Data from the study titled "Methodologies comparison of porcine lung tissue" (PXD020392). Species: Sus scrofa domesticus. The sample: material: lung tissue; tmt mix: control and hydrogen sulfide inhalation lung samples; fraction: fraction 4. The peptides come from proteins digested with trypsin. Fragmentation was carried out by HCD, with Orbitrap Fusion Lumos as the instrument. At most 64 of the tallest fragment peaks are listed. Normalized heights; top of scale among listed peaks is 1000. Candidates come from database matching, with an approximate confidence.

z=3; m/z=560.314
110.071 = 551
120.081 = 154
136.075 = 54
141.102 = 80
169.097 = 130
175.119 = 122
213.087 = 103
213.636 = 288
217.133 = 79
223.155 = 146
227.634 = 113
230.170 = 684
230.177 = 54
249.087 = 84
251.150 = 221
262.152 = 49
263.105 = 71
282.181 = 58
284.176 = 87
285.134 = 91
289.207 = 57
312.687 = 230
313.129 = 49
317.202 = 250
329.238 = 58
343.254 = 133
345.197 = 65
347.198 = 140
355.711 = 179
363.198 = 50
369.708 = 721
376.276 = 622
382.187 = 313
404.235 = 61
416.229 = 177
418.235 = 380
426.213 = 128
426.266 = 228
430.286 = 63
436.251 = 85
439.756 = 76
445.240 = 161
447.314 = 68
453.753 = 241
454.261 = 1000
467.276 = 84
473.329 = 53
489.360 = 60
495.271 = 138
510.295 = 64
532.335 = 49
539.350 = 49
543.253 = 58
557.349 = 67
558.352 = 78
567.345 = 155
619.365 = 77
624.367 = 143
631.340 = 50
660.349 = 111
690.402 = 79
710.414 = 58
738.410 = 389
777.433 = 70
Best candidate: [TMT6plex]-SHLGNPALPFHLF (0.99)
Mods: a TMT 6/10/11-plex tag on the N-terminus; Elemental formula: C78[13C]4H120N19[15N]O18; Theoretical neutral mass: 1677.9194 Da; Cleavages seen: 9 of 12; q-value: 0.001; Observed mass: 1677.920 Da; Specificity: one end was not made by the enzyme; Order taken from the database: P9-F10, H11-F13
Interpreted peaks:
454.26: b2+
369.71: b5++
230.17: whole tag
110.07: H immonium
738.41: b5+
418.24: b6++
382.19: internal PFH
317.20: b1+
453.75: b7++
312.69: b4++
426.27: a2+
251.15: internal HL
416.23: y3+
445.24: b7-NH3++
567.35: b3+
120.08: F immonium
223.16: internal HL-CO
624.37: b4+
495.27: internal LPFH
169.10: internal PA
227.63: b2++
660.35: y5+
285.13: internal FH
284.18: b3++
436.25: b2-H2O+
141.10: internal PA-CO
510.30: b8++
282.18: internal PAL
710.41: a5+
289.21: a1+
539.35: a3+